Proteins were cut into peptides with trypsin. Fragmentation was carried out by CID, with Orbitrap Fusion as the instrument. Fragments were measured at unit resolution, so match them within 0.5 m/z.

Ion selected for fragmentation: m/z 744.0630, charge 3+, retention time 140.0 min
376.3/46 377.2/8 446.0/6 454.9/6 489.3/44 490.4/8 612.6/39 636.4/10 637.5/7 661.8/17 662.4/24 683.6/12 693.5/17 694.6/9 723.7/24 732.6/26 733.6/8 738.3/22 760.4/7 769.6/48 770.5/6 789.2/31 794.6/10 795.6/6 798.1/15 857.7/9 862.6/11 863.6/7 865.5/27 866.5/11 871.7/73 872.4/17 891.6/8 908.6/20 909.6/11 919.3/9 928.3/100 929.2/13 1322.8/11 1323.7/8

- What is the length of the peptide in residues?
  Residue count: 15.

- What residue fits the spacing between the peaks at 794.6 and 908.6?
  The observed gap, 114.0, agrees with the residue mass of asparagine (N), 114.0.

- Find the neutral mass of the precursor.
  That works out to 2229.167 Da: (m/z − 1.00728) × 3.

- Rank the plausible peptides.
  (tmt)-TTC(cam)LC(cam)PNFVNTGFIK(tmt) 99%

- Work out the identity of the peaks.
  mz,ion
376.3,y(1)
377.2,y(1) iso1
454.9,y(6) 2+
489.3,y(2)
490.4,y(2) iso1
612.6,b(8) 2+
636.4,y(3)
661.8,b(9) 2+
683.6,y(10) 2+
693.5,y(4)
694.6,y(4) iso1
738.3,precursor-H2O 3+
760.4,b(11)-H2O 2+
769.6,b(11) 2+
789.2,b(12)-H2O 2+
794.6,y(5)
795.6,y(5) iso1
798.1,b(12) 2+
862.6,b(13)-H2O 2+
865.5,b(5)
866.5,b(5) iso1
871.7,b(13) 2+
908.6,y(6)
909.6,y(6) iso1
928.3,b(14) 2+
1322.8,b(9)
1323.7,b(9) iso1